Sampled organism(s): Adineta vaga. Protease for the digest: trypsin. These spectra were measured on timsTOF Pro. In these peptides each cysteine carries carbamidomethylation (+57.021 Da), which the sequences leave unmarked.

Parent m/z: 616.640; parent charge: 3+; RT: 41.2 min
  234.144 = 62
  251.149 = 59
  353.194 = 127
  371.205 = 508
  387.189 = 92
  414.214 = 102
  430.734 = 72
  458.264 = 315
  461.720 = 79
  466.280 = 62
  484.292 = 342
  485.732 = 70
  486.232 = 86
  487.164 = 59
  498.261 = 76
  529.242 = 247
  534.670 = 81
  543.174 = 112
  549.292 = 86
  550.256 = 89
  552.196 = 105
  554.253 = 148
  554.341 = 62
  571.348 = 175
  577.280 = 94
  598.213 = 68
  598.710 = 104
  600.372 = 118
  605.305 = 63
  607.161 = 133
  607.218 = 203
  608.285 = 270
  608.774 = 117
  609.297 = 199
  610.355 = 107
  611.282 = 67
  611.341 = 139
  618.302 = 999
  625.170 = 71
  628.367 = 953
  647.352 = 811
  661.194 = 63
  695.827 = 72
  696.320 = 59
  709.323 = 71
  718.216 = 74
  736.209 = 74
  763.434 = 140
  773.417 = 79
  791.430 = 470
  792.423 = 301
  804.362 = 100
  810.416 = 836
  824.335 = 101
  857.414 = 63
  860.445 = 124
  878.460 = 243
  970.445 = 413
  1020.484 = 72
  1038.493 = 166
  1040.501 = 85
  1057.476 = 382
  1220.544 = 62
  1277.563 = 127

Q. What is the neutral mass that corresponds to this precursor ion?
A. 1846.898 Da, where the mass equals 3 times (m/z − 1.00728).

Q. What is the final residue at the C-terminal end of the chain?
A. K, lysine.

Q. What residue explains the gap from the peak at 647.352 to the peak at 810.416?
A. Taking the difference yields 163.064, in agreement with tyrosine (Y), residue mass 163.063.

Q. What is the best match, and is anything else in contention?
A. KITDLGYSCYYIHSK
P(correct): 99%

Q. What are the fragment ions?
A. {"y2": 234.144, "internal IH": 251.149, "y3-H2O": 353.194, "y3": 371.205, "internal TDLG": 387.189, "internal YIH": 414.214, "b8-H2O^2": 430.734, "b4": 458.264, "y4-H2O": 466.280, "y4": 484.292, "y7^2": 485.732, "y7^2 13C": 486.232, "internal CYY": 487.164, "y8^2": 529.242, "b5": 571.348, "internal YYIH": 577.280, "a6": 600.372, "b6-H2O": 610.355, "b6-NH3": 611.341, "b6": 628.367, "y5": 647.352, "y11^2": 695.827, "a7": 763.434, "b7-H2O": 773.417, "b7": 791.430, "y6": 810.416, "b8-H2O": 860.445, "b8": 878.460, "y7": 970.445, "b9-H2O": 1020.484, "b9": 1038.493, "y8": 1057.476, "y9": 1220.544, "y10": 1277.563}

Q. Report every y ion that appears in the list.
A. y2, y3, y4, y5, y6, y7, y8, y9, y10 and y11.